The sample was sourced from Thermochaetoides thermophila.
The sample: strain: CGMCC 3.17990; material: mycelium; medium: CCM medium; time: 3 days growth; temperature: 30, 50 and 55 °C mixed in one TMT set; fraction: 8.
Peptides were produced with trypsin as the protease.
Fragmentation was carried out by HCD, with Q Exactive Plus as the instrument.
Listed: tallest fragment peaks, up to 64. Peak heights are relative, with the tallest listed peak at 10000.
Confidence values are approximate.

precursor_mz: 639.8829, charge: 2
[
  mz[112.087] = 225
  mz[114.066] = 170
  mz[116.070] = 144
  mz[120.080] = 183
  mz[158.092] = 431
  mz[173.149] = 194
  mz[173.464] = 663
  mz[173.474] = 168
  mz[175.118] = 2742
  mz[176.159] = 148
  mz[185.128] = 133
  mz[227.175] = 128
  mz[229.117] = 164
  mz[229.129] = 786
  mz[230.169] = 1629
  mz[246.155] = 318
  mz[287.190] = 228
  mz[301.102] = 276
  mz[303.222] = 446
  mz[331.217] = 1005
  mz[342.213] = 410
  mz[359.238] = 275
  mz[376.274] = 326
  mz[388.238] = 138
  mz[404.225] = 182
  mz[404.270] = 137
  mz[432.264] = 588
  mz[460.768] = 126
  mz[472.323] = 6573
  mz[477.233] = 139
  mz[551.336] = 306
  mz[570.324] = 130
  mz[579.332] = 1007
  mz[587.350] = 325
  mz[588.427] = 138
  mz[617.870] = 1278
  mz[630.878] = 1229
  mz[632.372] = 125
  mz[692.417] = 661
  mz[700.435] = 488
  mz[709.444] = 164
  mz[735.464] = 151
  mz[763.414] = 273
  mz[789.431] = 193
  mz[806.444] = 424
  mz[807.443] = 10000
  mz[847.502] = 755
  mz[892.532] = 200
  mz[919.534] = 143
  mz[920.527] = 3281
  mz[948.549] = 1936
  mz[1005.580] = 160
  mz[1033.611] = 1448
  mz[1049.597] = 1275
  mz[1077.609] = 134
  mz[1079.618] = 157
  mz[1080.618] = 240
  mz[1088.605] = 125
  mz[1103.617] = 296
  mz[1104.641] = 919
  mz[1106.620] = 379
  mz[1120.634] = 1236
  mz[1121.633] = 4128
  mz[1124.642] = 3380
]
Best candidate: [+229.1629]-TTFLDILAR
Conf.: very high, 99%
Modifications: a TMT 6/10/11-plex tag on the N-terminus; Theoretical neutral mass: 1277.7546 Da; Matched intensity: 70%; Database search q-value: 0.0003; Protein match: Uncharacterized protein (CTHT_0055120, G0SBX3); Order not fixed by the main ion series: none
Peak labels: b5 = 807.443, y4 = 472.323, b6 = 920.527, y1 = 175.118, y8 = 948.549, whole tag = 230.169, b7 = 1033.611, parent-H2O(2+) = 630.878, b3 = 579.332, b1 = 331.217, b8 = 1104.641, y2-NH3 = 229.129, y7 = 847.502, b4 = 692.417, b2 = 432.264, y6 = 700.435, a1 = 303.222, y1-NH3 = 158.092, y3-NH3 = 342.213, y5 = 587.350, y2 = 246.155, a3 = 551.336, y3 = 359.238, Imm-R-NH3 = 112.087, a6 = 892.532, b5-H2O = 789.431, Imm-F = 120.080, internal LD = 229.117, internal TFLD = 477.233, a2 = 404.270, internal LA = 185.128, y5-NH3 = 570.324, internal IL = 227.175